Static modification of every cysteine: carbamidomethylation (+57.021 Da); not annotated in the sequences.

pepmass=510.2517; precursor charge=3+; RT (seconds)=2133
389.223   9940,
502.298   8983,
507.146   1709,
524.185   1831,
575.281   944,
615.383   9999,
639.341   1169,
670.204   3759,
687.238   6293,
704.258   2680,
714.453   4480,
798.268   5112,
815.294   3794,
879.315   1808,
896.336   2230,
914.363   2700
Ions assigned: 502.298 is y(4), 507.146 is b(4)-NH3, 615.383 is y(5), 670.204 is b(5)-NH3, 687.238 is b(5), 714.453 is y(6), 798.268 is b(6)-NH3, 815.294 is b(6), 914.363 is b(7)
Peptide call: QNQEYQVLLDVR + an aluminium ion in place of three protons (+23.958 Da) (site open) (possible, 40%) or something else (possible, 60%)

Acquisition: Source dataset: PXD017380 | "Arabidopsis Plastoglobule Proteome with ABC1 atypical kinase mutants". The biological material was derived from Arabidopsis thaliana. Sample details: strain: Col-0; time: 2.5 weeks growth; medium: soil, 16 hour photoperiod. The peptides result from digestion with trypsin. The mass spectrometer used for acquisition was Q Exactive.